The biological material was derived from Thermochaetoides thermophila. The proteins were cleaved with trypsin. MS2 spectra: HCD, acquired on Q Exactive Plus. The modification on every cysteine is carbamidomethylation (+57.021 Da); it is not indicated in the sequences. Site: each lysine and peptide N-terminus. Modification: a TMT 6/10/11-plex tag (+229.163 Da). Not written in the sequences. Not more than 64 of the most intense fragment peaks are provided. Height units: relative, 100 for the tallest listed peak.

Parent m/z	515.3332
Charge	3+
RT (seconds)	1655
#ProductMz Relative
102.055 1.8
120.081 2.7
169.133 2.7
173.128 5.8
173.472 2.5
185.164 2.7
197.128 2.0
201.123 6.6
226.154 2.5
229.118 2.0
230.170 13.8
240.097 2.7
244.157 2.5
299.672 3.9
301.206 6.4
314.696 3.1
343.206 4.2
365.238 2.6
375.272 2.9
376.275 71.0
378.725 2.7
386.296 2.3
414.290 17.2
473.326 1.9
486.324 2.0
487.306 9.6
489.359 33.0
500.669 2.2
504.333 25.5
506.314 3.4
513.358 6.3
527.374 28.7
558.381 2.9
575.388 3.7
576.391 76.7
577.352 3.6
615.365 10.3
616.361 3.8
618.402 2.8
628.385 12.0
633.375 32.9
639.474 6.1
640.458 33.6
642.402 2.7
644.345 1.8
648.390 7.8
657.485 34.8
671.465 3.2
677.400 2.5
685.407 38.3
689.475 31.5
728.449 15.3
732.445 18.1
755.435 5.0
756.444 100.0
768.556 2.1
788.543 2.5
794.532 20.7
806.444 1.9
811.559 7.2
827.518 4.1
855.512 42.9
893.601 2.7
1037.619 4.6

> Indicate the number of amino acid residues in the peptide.
11 residues long.

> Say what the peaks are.
376.275: y1 +K; 489.359: y2 +I; 576.391: y3 +S; 689.475: y4 +L; 788.543: y5 +V; 301.206: b1 +A; 414.290: b2 +I; 513.358: b3 +V; 628.385: b4 +D; 685.407: b5 +G; 756.444: b6 +A; 855.512: b7 +V; 558.381: y3-H2O; 671.465: y4-H2O; 1037.619: b9-H2O; 386.296: a2; 728.449: a6; 827.518: a7; 173.128: int(LS-CO); 201.123: int(LS); 230.170: intact tag

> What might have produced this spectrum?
{"AIVDGAVLSIK": "almost certain"}

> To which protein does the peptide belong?
Neutral ceramidase (CTHT_0052330, G0SDM7, Chaetomium thermophilum), residues 105 to 115.

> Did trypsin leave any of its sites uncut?
Count: 0.